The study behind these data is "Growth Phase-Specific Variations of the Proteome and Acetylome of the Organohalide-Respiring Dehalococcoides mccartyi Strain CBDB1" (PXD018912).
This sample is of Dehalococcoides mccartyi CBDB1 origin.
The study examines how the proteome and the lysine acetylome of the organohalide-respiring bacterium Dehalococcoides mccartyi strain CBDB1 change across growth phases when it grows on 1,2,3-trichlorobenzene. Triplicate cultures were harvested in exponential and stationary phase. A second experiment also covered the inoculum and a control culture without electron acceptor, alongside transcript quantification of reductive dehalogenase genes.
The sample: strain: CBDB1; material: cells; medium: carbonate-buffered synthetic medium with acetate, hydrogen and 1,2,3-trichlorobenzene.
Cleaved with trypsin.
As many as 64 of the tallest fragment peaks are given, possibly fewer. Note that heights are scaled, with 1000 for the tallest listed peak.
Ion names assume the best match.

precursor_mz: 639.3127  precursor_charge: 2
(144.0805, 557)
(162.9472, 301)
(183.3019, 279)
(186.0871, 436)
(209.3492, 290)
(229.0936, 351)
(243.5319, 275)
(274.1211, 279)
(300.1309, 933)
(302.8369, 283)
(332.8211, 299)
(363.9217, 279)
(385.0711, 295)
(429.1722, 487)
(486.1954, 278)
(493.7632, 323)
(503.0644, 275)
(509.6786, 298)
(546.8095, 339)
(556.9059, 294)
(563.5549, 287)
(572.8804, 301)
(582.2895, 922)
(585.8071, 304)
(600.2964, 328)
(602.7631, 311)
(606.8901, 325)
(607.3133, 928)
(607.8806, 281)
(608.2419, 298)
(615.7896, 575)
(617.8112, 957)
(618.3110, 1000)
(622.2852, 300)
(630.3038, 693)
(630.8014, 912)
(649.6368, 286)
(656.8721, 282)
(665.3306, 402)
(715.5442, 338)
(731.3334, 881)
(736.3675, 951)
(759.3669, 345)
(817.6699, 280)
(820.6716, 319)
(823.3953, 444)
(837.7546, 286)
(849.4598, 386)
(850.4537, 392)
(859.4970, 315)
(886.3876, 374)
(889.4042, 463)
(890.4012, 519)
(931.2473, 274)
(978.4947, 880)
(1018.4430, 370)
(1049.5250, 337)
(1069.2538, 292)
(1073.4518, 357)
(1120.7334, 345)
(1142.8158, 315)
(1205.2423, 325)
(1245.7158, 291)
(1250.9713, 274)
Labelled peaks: 665.3306 y5, 736.3675 y6, 849.4598 y7, 978.4947 y8, 1049.5250 y9, 582.2895 y10^2, 229.0936 b2, 300.1309 b3, 429.1722 b4, 607.3133 parent-CH4SO^2, 630.3038 parent-H2O^2, 630.8014 parent-NH3^2
Call: [+43.0058]-ANAELANEM[+15.9949]KK
Estimated confidence: probable, 90%
Modifications: carbamylation on the N-terminus and oxidation on M9; Calculated mass: 1276.6082 Da; Bond coverage: 6 of 10; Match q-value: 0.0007; Species: Dehalococcoides mccartyi; Measured neutral mass: 1276.611 Da